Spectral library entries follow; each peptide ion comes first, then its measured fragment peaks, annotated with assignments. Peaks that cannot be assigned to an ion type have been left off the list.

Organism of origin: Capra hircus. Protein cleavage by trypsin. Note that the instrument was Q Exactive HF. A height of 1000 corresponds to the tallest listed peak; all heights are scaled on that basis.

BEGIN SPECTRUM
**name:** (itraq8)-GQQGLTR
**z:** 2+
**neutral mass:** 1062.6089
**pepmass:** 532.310
101.071[152] imm(Q)
112.087[155] imm(R-NH3)
158.093[302] y1-NH3
175.119[1000] y1
259.139[484] y2-NH3
362.232[332] b1
429.248[149] y4-NH3
446.273[233] y4
462.291[158] a2
490.289[392] b2
574.332[166] y5
618.346[225] b3
658.345[117] b4-NH3
675.373[674] b4
788.449[155] b5
END SPECTRUM
Match confidence: almost certain

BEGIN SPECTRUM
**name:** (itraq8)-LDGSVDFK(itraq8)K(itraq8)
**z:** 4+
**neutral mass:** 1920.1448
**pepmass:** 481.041
242.078[143] internal-DGS-H2O
260.088[63] internal-DGS
305.209[609] intact tag
390.298[121] a1
418.293[774] b1
442.309[416] y2²⁺
451.314[1000] y1
515.843[370] y3²⁺
533.320[634] b2
573.357[439] y4²⁺
590.342[546] b3
649.380[255] a4
659.363[791] b4-H2O
677.374[618] b4
695.401[83] internal-DFK(itraq8)
873.450[73] b6-H2O
891.467[208] b6
END SPECTRUM
Match confidence: almost certain

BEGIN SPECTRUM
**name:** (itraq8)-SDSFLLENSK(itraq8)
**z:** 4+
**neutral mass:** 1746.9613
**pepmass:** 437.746
102.055[224] imm(E)
261.163[95] y2-NH3²⁺
305.209[310] intact tag
392.240[231] b1
451.314[1000] y1
507.267[603] b2
538.347[167] y2
576.288[288] b3-H2O
594.295[642] b3
635.358[409] y3-NH3
652.384[110] y3
713.373[259] a4
723.359[277] b4-H2O
741.371[354] b4
854.449[221] b5
END SPECTRUM
Match confidence: almost certain

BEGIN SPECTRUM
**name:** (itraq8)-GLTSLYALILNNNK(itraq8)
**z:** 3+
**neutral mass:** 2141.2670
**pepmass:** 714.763
136.076[1000] imm(Y)
199.181[113] internal-LI-CO
227.175[55] internal-LI
235.109[43] internal-YA
305.209[133] intact tag
362.230[90] b1
447.320[65] a2
451.313[234] y1
475.314[133] b2
548.342[44] y2-NH3
558.353[83] b3-H2O
565.358[119] y2
576.359[132] b3
645.384[329] b4-H2O
663.395[373] b4
679.403[105] y3
748.479[91] a5
758.466[228] b5-H2O
776.480[721] b5
793.441[192] y4
889.492[97] y5-NH3
906.530[167] y5
911.542[72] a6
939.541[537] b6
982.577[56] a7
1010.579[726] b7
1095.661[44] a8
1123.652[177] b8
END SPECTRUM
Match confidence: almost certain

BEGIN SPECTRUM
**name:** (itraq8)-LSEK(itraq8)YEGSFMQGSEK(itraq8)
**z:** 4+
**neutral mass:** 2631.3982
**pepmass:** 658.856
101.071[422] imm(Q)
102.055[344] imm(E)
104.053[625] imm(M)
136.076[539] imm(Y)
186.087[85] internal-QG
217.082[90] internal-SE
260.107[95] internal-MQ
305.209[565] intact tag
417.733[90] y5-H2O²⁺
418.294[611] b1
451.315[1000] y1
487.316[101] b2-H2O
505.326[145] b2
533.837[776] b4²⁺
562.345[202] y2-H2O
580.356[268] y2
615.369[314] b5²⁺
634.368[172] b3
649.382[87] y3-H2O
667.392[151] y3
679.888[307] b6²⁺
708.393[326] b7²⁺
724.409[499] y4
742.913[533] b8-H2O²⁺
751.919[417] b8²⁺
816.450[144] b9-H2O²⁺
825.446[246] b9²⁺
835.440[193] y5-NH3
END SPECTRUM
Match confidence: almost certain